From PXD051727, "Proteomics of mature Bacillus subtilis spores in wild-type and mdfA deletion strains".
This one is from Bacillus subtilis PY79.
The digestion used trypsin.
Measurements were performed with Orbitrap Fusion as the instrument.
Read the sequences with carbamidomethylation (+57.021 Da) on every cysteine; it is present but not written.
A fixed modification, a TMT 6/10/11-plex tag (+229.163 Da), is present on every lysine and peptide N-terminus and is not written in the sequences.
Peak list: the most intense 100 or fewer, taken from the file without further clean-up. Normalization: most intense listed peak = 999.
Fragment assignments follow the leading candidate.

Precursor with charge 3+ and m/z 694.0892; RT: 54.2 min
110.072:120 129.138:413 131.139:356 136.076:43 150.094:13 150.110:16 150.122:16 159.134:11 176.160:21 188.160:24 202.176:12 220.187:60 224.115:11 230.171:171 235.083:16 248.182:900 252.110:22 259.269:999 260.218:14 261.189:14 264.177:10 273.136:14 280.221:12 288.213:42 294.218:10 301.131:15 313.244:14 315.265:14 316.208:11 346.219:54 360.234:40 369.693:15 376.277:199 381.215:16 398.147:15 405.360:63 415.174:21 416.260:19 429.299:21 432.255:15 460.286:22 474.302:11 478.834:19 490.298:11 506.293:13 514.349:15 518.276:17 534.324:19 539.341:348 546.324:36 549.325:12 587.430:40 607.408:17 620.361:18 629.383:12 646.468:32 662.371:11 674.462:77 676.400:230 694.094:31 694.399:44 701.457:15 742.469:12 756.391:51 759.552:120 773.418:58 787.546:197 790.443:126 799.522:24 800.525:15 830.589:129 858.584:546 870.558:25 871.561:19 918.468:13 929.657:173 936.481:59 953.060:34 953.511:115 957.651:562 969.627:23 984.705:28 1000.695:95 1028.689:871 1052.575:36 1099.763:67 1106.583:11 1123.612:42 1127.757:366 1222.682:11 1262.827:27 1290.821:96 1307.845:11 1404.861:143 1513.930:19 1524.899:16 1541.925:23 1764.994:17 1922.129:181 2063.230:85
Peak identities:
| m/z | ion |
|---|---|
| 376.277 | y1 +K |
| 539.341 | y2 +Y |
| 676.400 | y3 +H |
| 790.443 | y4 +N |
| 953.511 | y5 +Y |
| 1052.575 | y6 +V |
| 1123.612 | y7 +A |
| 1222.682 | y8 +V |
| 587.430 | b1 +K |
| 294.218 | b1++ |
| 674.462 | b2 +S |
| 787.546 | b3 +L |
| 858.584 | b4 +A |
| 957.651 | b5 +V |
| 1028.689 | b6 +A |
| 1127.757 | b7 +V |
| 1290.821 | b8 +Y |
| 1404.861 | b9 +N |
| 1541.925 | b10 +H |
| 773.418 | y4-NH3 |
| 936.481 | y5-NH3 |
| 518.276 | y6-NH3++ |
| 1106.583 | y7-NH3 |
| 1524.899 | b10-NH3 |
| 646.468 | a2 |
| 759.552 | a3 |
| 830.589 | a4 |
| 929.657 | a5 |
| 1000.695 | a6 |
| 1099.763 | a7 |
| 1262.827 | a8 |
| 1513.930 | a10 |
| 694.094 | precursor+++ |
| 224.115 | int. NH-CO |
| 252.110 | int. NH |
| 273.136 | int. HY-CO |
| 301.131 | int. HY |
| 415.174 | int. YNH |
| 110.072 | immonium H |
| 136.076 | immonium Y |
| 230.171 | whole tag |
| 129.138 | reporter |
| 131.139 | reporter |
Best hit: KSLAVAVYNHYK
Reliability: near certain, 99%
Other possibilities: n/a
Mods: only the fixed ones
Precursor error: +0.4 ppm
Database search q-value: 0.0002
From protein: ATP-dependent Clp protease ATP-binding subunit ClpX (clpX, P50866)
Protein positions: 83-94
Taxon: Bacillus subtilis
Measured neutral mass: 2079.246 Da
Residues whose order the peaks leave open: none